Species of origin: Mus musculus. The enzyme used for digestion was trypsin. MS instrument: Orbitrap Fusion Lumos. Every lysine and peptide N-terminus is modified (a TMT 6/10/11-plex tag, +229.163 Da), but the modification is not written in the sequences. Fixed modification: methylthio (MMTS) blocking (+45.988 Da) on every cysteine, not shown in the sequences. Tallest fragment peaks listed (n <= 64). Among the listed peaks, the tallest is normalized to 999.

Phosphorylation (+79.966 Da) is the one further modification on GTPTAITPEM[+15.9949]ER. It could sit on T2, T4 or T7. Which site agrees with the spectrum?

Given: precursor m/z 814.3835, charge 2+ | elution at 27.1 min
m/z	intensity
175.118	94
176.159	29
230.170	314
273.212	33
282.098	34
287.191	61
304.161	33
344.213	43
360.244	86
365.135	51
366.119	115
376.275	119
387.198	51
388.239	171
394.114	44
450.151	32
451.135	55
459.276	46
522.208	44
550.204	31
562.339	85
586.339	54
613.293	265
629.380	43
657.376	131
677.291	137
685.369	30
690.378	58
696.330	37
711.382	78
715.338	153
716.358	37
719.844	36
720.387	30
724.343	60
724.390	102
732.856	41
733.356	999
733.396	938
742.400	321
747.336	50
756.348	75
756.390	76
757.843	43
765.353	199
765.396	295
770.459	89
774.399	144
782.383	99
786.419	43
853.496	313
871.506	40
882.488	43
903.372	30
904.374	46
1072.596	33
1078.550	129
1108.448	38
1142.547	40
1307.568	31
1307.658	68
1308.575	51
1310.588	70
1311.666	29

T7 carries the modification: GTPTAIT[+79.9663]PEM[+15.9949]ER. Modification at T7 explains b4 at 586.339, b5 at 657.376 and b6 at 770.459; modification at T4 does not. Take b2 at 388.239, b5 at 657.376 and b6 at 770.459: this evidence fits T7 and not T2.

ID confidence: 99%
Fragment assignments:
175.118  y1
230.170  tag ion
287.191  b1
304.161  y2
360.244  a2
387.198  y3-CH4SO
388.239  b2
586.339  b4
613.293  y5-CH4SO
629.380  a5
657.376  b5
677.291  y5
765.396  p-H3PO4²⁺
770.459  b6
782.383  p-CH4SO²⁺
853.496  b7-H3PO4
1142.547  y10-H3PO4